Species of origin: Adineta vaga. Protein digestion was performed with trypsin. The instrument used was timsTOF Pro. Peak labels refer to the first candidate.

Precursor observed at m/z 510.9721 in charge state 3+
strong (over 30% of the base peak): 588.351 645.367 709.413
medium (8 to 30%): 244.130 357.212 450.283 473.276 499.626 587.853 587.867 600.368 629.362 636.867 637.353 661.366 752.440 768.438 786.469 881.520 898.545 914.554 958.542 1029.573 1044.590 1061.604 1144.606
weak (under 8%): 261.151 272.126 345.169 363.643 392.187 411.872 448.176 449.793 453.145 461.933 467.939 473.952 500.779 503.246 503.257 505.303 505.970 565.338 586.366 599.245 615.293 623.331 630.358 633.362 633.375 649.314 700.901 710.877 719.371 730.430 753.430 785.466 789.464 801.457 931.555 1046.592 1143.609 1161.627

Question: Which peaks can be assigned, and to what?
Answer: y2-NH3 = 244.130, y2 = 261.151, b3 = 357.212, y12(3+) = 473.276, parent-NH3(3+) = 505.303, y10(2+) = 587.853, b10(2+) = 600.368, y6 = 629.362, b5 = 633.362, y11(2+) = 645.367, y12-NH3(2+) = 700.901, y12(2+) = 709.413, y7-NH3 = 768.438, y7 = 785.466, y8-NH3 = 881.520, y8 = 898.545, y9-NH3 = 1044.590, y9 = 1061.604

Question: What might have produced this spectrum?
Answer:
  LKDLYIRPSLANK 99%